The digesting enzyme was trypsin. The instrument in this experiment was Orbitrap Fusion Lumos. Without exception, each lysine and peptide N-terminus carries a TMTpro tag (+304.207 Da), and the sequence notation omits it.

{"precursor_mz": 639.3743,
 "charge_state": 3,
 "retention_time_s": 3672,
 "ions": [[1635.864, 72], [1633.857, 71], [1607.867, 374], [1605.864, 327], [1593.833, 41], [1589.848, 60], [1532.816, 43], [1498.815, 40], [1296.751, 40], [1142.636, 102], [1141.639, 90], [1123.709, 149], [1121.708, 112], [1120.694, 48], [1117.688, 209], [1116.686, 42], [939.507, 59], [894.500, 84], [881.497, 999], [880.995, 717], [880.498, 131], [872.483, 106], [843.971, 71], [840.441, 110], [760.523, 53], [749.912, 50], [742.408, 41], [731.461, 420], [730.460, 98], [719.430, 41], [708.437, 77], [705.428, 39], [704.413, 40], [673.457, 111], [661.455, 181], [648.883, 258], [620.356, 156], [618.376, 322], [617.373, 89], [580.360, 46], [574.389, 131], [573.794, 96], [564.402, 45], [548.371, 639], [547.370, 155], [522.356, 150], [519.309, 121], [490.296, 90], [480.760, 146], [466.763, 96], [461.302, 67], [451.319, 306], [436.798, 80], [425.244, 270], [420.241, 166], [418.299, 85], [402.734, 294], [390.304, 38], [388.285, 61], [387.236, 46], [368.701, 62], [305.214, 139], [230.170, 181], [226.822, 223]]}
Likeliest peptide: LSDYGVQLREK - 90%
Mods: only the fixed ones
Mass error: -0.7 ppm
Explained intensity: 14%
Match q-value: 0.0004
Observed mass: 1915.101 Da
Order not fixed by the main ion series: S2-D3, Y4-G5, Q7-R9
Explained peaks: y(1) (451.319); y(2) (580.360); y(8) (1296.751); y(8)^2 (648.883); y(10) (1498.815); y(10)^2 (749.912); b(1) (418.299); b(3) (620.356); b(5) (840.441); b(6) (939.507); y(3)-17 (719.430); a(1) (390.304); whole tag (305.214)